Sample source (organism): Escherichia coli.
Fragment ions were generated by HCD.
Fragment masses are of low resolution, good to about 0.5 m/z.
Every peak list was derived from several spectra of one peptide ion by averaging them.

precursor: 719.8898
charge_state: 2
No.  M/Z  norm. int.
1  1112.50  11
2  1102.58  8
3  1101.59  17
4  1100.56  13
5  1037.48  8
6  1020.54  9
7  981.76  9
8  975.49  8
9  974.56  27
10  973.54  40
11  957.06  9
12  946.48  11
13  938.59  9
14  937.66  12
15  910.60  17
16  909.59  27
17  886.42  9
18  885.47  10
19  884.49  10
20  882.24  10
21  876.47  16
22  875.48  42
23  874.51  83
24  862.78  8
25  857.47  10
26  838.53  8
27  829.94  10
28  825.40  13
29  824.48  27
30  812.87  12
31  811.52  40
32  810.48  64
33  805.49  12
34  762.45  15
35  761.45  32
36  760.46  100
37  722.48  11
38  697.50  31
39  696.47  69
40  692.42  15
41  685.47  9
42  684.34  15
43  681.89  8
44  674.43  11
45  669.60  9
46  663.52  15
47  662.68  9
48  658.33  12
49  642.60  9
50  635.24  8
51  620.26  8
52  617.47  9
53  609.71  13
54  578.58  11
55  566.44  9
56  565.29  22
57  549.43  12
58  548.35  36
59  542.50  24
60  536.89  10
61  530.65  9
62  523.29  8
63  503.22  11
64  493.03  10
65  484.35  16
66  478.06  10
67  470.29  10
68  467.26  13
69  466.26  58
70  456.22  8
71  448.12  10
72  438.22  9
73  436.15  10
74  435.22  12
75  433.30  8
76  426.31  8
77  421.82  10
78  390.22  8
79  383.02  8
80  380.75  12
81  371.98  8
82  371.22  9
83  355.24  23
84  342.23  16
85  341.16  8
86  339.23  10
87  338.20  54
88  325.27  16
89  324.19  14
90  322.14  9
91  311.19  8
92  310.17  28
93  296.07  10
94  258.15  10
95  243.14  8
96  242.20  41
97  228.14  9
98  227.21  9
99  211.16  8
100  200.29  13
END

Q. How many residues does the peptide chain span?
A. Length: 12 residues.

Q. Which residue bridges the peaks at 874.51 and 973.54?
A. The spacing of 99.03 matches valine (V), whose residue mass is 99.07.

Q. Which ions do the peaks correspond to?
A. [(322.14, "y2"), (435.22, "y3"), (548.35, "y4"), (760.46, "y6"), (380.75, "y6^2"), (874.51, "y7"), (973.54, "y8"), (1101.59, "y9"), (338.20, "b3"), (466.26, "b4"), (565.29, "b5"), (857.47, "y7-NH3"), (310.17, "a3"), (467.26, "b4+i"), (549.43, "y4+i"), (566.44, "b5+i"), (761.45, "y6+i"), (875.48, "y7+i"), (974.56, "y8+i"), (1102.58, "y9+i")]

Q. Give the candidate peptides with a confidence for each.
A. Q(pyro)LIQVNPDILM(ox)R
Est. probability: 0.99

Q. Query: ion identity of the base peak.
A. m/z 760.46 is y6: the last 6 residues (PDILMR), charge 1+.

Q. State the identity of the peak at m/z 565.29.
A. m/z 565.29 is identified as b5, representing the first 5 residues (QLIQV), charge 1+.

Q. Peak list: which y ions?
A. y2, y3, y4, y6, y7, y8 and y9.